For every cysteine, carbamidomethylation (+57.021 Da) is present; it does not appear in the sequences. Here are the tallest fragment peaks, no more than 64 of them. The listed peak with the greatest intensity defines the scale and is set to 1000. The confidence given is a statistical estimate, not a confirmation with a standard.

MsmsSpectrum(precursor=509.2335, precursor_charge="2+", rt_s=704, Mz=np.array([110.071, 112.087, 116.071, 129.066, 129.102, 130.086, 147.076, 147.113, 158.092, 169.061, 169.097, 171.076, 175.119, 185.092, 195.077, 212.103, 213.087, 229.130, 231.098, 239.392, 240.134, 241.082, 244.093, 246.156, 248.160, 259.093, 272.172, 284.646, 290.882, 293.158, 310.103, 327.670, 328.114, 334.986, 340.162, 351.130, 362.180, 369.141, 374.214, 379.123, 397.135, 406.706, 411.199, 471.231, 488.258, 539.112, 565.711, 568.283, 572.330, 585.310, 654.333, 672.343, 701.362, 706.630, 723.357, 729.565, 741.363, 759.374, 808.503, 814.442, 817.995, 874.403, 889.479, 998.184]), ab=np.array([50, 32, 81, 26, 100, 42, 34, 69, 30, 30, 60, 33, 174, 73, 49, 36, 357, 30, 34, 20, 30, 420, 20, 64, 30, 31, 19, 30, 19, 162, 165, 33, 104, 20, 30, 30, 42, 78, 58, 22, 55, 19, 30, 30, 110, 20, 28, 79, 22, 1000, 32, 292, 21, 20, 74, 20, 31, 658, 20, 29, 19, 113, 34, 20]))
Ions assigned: 112.087 = imm. R-NH3, 116.071 = a1, 158.092 = y1-NH3, 175.119 = y1, 185.092 = SP internal, 212.103 = PN internal, 229.130 = y2-NH3, 231.098 = a2, 241.082 = b2-H2O, 246.156 = y2, 259.093 = b2, 284.646 = y5-NH3++, 293.158 = y5++, 327.670 = y6-H2O++, 328.114 = b3-H2O, 340.162 = PNQ internal, 374.214 = y3, 411.199 = PNQA internal, 471.231 = y4-NH3, 488.258 = y4, 568.283 = y5-NH3, 585.310 = y5, 654.333 = y6-H2O, 672.343 = y6, 741.363 = y7-H2O, 759.374 = y7, 874.403 = y8
Possible peptides:
1) (+42.01)-TDSSPNQAR	99%
Modifications: acetylation on the N-terminus; Error: +0.1 ppm; Share of listed intensity explained: 68%; Taxon: Homo sapiens; Order not fixed by the main ion series: none

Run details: This one is from Homo sapiens. The sample: clinical group: histologically normal; time: adult; material: testis; extract: SDS-PAGE gel protein fractionation; method: gel fractionation, LTQ Orbitrap Elite; fraction: 13. Protease for the digest: trypsin. Ion dissociation was performed by HCD.